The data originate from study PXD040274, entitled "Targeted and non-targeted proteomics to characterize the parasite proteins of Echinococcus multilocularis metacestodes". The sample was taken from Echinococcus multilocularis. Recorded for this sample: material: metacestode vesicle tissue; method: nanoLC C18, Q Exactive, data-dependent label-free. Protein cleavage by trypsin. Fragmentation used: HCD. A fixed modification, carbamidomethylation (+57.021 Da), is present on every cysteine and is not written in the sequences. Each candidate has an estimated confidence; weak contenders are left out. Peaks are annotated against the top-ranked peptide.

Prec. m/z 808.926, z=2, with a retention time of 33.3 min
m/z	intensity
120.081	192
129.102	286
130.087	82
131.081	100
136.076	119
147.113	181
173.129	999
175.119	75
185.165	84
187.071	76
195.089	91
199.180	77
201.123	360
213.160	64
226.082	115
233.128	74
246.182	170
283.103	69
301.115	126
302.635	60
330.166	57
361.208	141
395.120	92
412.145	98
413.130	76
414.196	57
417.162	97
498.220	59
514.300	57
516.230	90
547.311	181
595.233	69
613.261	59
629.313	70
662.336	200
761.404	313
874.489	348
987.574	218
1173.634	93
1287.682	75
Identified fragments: y1 +K at 147.113, y2 +V at 246.182, y3 +D at 361.208, y5 +SV at 547.311, y6 +D at 662.336, y7 +V at 761.404, y8 +I at 874.489, y9 +I at 987.574, y11 +GE at 1173.634, y12 +N at 1287.682, b2 +SI at 201.123, b3 +E at 330.166, y1-18 at 129.102, y1-17 at 130.087, a2 at 173.129, internal IV-28 at 185.165, internal GE at 187.071, internal IV at 213.160, internal ENG-18 at 283.103, internal ENG at 301.115, internal IENG at 414.196, internal DSVD at 417.162
Candidate: SIENGEIIVDSVDVK (secure, 99%)
Modified residues: none
Chemical formula: C69H117N17O27
Calculated monoisotopic mass: 1615.8305 Da
Matched intensity: 73%
Backbone bonds with an ion: 11 of 14
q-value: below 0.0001
Protein: Probable imidazolonepropionase (EmuJ_001045500, A0A068YKP8)
Organism: Echinococcus multilocularis
Stretches of unproven order: S1-I2, G5-E6, S11-V12